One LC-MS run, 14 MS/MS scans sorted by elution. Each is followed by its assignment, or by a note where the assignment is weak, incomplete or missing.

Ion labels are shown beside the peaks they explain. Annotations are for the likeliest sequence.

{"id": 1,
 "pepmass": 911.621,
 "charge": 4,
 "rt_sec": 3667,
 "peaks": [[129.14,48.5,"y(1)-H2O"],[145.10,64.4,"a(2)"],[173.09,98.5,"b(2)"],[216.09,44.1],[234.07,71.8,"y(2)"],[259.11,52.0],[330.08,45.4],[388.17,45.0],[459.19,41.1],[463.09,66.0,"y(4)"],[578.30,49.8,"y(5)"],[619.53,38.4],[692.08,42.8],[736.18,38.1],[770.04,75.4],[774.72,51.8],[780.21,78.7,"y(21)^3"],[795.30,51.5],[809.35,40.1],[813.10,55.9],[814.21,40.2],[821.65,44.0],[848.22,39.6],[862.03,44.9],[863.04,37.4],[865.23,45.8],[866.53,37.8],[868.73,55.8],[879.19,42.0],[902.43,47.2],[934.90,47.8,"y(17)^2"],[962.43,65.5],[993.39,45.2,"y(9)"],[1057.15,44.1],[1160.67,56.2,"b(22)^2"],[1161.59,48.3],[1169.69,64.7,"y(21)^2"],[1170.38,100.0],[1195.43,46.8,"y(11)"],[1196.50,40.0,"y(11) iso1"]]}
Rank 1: TAEEELSSGGEQSPENEDDNNSKSDENGDDNDSK with an M+1 precursor
Chance of being right: 0.65
Lower-ranked matches: TAEEELSSGGEQSPENEDDNDSKSDENGDDNDSK (0.20)
Different peptides fit this precursor.

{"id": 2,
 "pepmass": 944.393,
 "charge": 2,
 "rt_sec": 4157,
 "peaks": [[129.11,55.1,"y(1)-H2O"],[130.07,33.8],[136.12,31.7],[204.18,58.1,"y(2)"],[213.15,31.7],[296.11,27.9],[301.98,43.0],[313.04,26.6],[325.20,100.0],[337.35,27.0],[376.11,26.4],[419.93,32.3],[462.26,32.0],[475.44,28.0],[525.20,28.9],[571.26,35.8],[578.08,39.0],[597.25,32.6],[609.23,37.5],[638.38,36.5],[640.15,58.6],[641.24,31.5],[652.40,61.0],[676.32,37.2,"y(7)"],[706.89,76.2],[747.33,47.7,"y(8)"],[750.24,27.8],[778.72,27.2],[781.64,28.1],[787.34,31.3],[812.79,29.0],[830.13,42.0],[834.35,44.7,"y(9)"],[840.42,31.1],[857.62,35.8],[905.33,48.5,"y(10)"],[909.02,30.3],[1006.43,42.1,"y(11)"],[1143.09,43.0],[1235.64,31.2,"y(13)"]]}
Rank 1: N[+0.9840]GS[+79.9663]TPDTQTASAGSDNVGK
Chance of being right: 0.90
Intensity explained: 23%; Protein's organism: Saccharomyces cerevisiae

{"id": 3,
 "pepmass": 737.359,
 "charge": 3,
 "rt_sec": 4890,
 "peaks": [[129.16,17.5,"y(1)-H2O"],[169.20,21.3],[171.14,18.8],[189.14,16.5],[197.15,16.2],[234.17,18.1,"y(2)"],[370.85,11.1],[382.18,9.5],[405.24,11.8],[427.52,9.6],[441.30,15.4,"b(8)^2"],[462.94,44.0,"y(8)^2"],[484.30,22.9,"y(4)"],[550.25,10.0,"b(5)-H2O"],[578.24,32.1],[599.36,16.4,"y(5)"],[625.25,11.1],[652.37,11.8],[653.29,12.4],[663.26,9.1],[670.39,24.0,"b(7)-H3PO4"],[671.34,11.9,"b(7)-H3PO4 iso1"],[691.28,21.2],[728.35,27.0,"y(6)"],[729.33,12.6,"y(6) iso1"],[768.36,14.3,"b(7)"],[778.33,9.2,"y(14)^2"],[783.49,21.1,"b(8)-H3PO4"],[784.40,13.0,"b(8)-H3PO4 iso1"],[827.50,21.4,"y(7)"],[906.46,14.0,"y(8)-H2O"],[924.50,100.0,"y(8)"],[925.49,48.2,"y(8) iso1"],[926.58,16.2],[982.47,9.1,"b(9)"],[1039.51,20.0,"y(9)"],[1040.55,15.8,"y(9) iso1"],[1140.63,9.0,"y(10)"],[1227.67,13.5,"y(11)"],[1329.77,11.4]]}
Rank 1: AS[+79.9663]KSNSLITSTDPVEDHISK with an M+1 precursor
Chance of being right: 0.50
Lower-ranked matches: ASKS[+79.9663]NSLITSTDPVEDHISK with an M+1 precursor (0.30); ASKSNS[+79.9663]LITSTDPVEDHISK with an M+1 precursor (0.15)
The peaks do not settle the modification site.
Protein's organism: Saccharomyces cerevisiae

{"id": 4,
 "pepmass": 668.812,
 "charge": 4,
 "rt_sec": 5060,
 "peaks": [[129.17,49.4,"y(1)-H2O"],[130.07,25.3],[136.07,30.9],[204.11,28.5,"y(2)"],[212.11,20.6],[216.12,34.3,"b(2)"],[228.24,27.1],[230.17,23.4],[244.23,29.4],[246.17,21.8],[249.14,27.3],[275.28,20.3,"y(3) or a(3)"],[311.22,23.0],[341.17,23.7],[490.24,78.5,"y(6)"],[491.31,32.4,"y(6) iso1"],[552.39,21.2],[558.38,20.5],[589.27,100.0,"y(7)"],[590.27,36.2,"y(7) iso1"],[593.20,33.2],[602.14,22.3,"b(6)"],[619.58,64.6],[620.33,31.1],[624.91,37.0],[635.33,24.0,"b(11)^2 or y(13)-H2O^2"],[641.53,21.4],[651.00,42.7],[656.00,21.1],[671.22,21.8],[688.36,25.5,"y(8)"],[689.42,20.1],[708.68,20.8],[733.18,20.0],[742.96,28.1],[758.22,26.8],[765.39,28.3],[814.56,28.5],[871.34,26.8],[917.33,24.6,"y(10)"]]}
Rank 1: SKSNANAS[+79.9663]WKDDELQNDVVGSAAGK with an M+1 precursor
Chance of being right: 0.60
Lower-ranked matches: SKS[+79.9663]NANASWKDDELQNDVVGSAAGK with an M+1 precursor (0.20); S[+79.9663]KSNANASWKDDELQNDVVGSAAGK with an M+1 precursor (0.05)
The peaks do not settle the modification site.
Protein's organism: Saccharomyces cerevisiae

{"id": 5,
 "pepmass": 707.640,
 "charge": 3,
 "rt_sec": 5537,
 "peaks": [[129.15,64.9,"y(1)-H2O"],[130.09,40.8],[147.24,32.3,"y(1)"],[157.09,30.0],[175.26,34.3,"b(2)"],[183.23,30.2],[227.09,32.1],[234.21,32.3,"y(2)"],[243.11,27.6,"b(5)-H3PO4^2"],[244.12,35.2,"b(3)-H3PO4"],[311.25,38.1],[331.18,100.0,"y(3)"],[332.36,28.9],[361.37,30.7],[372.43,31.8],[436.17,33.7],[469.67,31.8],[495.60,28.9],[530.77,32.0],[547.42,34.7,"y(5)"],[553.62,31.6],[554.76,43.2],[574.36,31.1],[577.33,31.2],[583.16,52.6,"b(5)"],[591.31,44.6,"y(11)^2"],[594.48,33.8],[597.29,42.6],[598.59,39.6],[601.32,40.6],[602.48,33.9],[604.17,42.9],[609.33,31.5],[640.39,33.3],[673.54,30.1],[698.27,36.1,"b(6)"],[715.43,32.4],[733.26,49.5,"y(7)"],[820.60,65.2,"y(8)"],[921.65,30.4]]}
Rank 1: SSS[+79.9663]QLDQLNSC[+57.0215]SSVTDPSK with an M+1 precursor
Chance of being right: 0.40
Lower-ranked matches: SS[+79.9663]SQLDQLNSC[+57.0215]SSVTDPSK with an M+1 precursor (0.35); S[+79.9663]SSQLDQLNSC[+57.0215]SSVTDPSK with an M+1 precursor (0.15)
The peaks do not settle the modification site.
Protein's organism: Saccharomyces cerevisiae

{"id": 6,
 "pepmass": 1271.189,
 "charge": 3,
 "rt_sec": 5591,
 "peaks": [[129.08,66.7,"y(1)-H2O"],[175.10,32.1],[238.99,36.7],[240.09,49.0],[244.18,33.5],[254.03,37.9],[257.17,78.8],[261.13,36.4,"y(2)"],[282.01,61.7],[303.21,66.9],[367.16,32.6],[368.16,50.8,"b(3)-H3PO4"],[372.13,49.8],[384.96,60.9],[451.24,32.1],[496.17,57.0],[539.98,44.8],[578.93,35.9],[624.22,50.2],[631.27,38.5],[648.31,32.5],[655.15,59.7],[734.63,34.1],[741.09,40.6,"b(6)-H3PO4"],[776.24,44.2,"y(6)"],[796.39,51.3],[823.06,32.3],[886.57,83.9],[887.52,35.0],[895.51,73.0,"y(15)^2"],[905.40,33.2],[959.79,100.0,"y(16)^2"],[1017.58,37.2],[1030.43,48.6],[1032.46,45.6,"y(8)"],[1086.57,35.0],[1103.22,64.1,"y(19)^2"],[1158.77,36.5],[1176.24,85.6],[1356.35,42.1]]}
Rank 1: MS[+79.9663]S[+79.9663]DEEDFNDIYGDDKPTTTEEVKKEEEQNK with an M+1 precursor
Chance of being right: 0.60
Lower-ranked matches: MSS[+79.9663]DEEDFNDIY[+79.9663]GDDKPTTTEEVKKEEEQNK with an M+1 precursor (0.10); MS[+79.9663]SDEEDFNDIY[+79.9663]GDDKPTTTEEVKKEEEQNK with an M+1 precursor (0.10)
The peaks do not settle the modification site.

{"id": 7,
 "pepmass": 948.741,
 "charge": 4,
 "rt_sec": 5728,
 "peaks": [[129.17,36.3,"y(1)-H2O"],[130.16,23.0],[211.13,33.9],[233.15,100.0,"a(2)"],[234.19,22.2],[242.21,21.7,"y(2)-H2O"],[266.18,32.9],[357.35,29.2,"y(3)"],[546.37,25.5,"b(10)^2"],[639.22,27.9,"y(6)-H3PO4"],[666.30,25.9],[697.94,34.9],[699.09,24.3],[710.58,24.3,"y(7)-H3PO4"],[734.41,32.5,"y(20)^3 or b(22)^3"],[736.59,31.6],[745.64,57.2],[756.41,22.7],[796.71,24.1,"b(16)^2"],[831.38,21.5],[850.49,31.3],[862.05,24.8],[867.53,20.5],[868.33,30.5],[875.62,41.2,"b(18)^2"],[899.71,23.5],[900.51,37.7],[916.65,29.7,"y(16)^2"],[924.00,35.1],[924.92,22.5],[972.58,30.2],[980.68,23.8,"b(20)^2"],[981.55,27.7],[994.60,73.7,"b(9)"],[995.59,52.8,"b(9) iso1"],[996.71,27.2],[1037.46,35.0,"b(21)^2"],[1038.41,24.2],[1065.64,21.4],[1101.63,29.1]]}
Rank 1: FIPSRPAPKPPSSASASAPIIKS[+79.9663]PVM[+15.9949]NSAANVS[+79.9663]PLK with an M+1 precursor
Chance of being right: 0.75
Lower-ranked matches: FIPSRPAPKPPSSASASAPIIKSPVM[+15.9949]NS[+79.9663]AANVS[+79.9663]PLK with an M+1 precursor (0.10)
The peaks do not settle the modification site.
Protein's organism: Saccharomyces cerevisiae

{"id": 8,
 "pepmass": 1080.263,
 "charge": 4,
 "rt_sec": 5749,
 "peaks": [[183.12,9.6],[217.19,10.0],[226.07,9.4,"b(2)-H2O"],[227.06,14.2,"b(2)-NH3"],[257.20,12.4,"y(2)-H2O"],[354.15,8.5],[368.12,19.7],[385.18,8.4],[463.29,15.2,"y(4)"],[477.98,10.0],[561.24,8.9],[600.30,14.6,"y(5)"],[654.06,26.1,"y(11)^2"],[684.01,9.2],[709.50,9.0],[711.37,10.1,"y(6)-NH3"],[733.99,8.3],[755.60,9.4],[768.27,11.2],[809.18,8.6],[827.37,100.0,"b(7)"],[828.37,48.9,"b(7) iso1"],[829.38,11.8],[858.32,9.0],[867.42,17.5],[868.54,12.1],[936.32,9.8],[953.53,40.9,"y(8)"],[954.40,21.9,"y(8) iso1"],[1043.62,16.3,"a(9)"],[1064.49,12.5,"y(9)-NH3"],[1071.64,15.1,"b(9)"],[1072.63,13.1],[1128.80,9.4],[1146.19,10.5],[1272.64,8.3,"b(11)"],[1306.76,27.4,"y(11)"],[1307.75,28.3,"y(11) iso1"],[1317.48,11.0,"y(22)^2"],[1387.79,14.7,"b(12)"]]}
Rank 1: SRFSFSDPFSNDSPLSQQQSQQQQQQPQQPQQHSTQK with an M+1 precursor
Chance of being right: 0.65

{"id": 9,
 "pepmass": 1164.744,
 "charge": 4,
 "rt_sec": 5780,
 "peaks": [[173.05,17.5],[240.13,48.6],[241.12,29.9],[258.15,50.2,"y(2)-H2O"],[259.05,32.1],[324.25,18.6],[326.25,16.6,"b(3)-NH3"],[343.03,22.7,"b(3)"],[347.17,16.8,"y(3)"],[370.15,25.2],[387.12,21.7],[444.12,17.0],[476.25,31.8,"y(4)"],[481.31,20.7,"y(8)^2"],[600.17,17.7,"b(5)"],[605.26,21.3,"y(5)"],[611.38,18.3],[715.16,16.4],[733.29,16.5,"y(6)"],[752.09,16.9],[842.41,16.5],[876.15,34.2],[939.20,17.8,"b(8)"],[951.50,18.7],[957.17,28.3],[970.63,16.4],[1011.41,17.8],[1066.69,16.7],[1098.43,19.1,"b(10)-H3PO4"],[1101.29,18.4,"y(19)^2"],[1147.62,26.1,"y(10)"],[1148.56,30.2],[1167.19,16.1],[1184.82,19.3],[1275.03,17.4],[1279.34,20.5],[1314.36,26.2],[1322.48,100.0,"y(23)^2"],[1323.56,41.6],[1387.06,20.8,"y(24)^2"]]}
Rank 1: VNEQETS[+79.9663]AQEQEEETAEPSEENEDRVPEVDGEEVQEEAEK with an M+1 precursor
Chance of being right: 0.35
Lower-ranked matches: VNEQETSAQEQEEET[+79.9663]AEPSEENEDRVPEVDGEEVQEEAEK with an M+1 precursor (0.30); VNEQET[+79.9663]SAQEQEEETAEPSEENEDRVPEVDGEEVQEEAEK with an M+1 precursor (0.15); VNEQETSAQEQEEETAEPS[+79.9663]EENEDRVPEVDGEEVQEEAEK with an M+1 precursor (0.10)
The peaks do not settle the modification site.
Protein's organism: Saccharomyces cerevisiae

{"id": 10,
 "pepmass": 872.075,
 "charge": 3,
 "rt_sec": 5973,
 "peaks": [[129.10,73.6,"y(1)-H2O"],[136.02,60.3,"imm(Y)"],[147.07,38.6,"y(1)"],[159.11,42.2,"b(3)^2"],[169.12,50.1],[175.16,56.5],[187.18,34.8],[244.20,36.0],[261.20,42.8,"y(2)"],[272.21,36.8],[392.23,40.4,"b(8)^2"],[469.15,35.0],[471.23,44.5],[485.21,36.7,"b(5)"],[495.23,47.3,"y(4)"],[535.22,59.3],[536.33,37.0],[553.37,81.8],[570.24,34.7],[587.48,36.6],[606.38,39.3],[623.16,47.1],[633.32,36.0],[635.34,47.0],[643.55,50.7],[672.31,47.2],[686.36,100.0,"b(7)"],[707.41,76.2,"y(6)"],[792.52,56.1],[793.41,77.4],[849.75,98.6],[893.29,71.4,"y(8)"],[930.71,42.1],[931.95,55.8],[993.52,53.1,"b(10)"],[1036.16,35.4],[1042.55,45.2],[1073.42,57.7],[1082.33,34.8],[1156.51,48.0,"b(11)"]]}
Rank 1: KSTAPSNPPIYPVS[+79.9663]SNGEPDFSNK with an M+1 precursor
Chance of being right: 0.45
Lower-ranked matches: KSTAPSNPPIYPVSS[+79.9663]NGEPDFSNK with an M+1 precursor (0.40)
The peaks do not settle the modification site.

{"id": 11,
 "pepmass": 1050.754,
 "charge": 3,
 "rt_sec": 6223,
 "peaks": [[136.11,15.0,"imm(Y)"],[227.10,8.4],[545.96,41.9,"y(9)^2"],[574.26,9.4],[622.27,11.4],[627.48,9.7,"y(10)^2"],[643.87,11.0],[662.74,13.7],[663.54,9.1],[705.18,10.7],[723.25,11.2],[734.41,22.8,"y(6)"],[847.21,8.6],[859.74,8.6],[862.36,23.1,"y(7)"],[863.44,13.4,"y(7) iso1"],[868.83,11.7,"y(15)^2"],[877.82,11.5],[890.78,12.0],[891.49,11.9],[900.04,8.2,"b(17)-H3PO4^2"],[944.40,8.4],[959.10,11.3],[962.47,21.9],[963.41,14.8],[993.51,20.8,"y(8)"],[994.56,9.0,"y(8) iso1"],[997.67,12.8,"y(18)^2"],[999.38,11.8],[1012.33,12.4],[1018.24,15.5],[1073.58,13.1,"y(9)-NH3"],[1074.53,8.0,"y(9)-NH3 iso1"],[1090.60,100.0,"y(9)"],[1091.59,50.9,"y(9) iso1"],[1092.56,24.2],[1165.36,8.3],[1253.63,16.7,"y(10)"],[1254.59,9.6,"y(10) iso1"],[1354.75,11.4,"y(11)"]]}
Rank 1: S[+79.9663]DEEHTFETADAGSS[+79.9663]ATYPMQC[+57.0215]SALRK with an M+1 precursor
Chance of being right: 0.15
Lower-ranked matches: S[+79.9663]DEEHTFETADAGS[+79.9663]SATYPMQC[+57.0215]SALRK with an M+1 precursor (0.15); S[+79.9663]DEEHTFET[+79.9663]ADAGSSATYPMQC[+57.0215]SALRK with an M+1 precursor (0.10); SDEEHTFETADAGS[+79.9663]S[+79.9663]ATYPMQC[+57.0215]SALRK with an M+1 precursor (0.10)
The peaks do not settle the modification site.

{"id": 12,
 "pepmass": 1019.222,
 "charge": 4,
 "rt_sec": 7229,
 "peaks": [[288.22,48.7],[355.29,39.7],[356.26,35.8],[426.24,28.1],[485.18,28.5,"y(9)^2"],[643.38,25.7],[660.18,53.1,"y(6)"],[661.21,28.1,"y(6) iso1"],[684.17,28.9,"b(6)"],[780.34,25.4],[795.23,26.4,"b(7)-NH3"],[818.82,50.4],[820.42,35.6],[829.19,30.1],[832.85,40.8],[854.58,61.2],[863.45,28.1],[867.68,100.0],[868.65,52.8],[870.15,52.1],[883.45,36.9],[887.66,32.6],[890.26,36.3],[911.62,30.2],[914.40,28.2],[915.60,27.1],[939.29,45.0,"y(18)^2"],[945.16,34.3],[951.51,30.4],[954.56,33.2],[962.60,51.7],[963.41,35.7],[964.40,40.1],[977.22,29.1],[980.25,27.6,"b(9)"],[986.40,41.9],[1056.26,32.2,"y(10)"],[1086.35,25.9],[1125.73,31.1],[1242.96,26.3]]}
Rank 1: QEEAPEQAPEEEIEEEAEEAAPQLPSRSS[+79.9663]AAPPPPPR with an M+1 precursor
Chance of being right: 0.50
Lower-ranked matches: QEEAPEQAPEEEIEEEAEEAAPQLPSRS[+79.9663]SAAPPPPPR with an M+1 precursor (0.20); QEEAPEQAPEEEIEEEAEEAAPQLPS[+79.9663]RSSAAPPPPPR with an M+1 precursor (0.15)
The peaks do not settle the modification site.
Protein's organism: Saccharomyces cerevisiae

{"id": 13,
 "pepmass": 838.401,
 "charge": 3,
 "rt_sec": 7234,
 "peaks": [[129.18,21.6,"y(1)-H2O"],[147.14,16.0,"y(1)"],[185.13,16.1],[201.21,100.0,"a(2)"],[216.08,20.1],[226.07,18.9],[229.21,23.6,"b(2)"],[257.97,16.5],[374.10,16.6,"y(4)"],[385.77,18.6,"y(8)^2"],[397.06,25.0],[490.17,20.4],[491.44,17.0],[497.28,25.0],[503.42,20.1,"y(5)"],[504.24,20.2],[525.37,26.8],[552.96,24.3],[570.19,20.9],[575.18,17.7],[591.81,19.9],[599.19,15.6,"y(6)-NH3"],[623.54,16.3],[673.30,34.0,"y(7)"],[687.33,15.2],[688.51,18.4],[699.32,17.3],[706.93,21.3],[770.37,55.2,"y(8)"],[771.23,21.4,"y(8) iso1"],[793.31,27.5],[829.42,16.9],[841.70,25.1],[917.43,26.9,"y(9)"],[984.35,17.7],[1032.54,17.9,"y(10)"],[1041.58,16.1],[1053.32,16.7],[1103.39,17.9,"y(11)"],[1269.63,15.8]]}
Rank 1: DISES[+79.9663]PERTVSQADFPGLEGVAK with an M+1 precursor
Chance of being right: 0.55
Lower-ranked matches: DIS[+79.9663]ESPERTVSQADFPGLEGVAK with an M+1 precursor (0.20); DISESPERTVS[+79.9663]QADFPGLEGVAK with an M+1 precursor (0.15); DISESPERT[+79.9663]VSQADFPGLEGVAK with an M+1 precursor (0.10)
The peaks do not settle the modification site.
Protein's organism: Saccharomyces cerevisiae

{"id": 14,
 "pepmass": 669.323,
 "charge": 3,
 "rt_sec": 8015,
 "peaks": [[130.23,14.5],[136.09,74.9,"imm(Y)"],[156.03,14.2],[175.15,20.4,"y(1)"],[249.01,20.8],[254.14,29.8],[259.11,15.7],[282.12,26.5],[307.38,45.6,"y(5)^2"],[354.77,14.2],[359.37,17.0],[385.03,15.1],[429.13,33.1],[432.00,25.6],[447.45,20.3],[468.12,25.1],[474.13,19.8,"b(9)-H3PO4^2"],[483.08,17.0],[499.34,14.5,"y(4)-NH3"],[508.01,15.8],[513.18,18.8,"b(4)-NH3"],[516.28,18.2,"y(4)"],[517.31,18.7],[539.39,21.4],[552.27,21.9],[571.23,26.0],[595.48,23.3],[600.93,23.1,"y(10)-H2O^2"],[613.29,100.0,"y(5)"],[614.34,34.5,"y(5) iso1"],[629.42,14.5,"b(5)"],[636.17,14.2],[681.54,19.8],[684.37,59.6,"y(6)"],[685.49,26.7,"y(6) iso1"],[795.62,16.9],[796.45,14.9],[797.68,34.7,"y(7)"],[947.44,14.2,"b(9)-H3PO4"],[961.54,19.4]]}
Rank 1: T[+79.9663]NSFVGTEEYIAPEVIR with an M+1 precursor
Chance of being right: 0.65
Lower-ranked matches: TNS[+79.9663]FVGTEEYIAPEVIR with an M+1 precursor (0.20); T[+79.9663]NSFVGTEEYLAPEVIR with an M+1 precursor (0.05)

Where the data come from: The sample is from Saccharomyces cerevisiae. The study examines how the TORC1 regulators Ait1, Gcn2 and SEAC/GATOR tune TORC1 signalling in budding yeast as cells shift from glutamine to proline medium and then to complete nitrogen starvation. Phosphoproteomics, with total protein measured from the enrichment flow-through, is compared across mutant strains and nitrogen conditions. The peptides result from digestion with trypsin. Data were collected on Orbitrap Fusion Lumos. Low-resolution MS/MS; allow 0.5 m/z on fragment masses.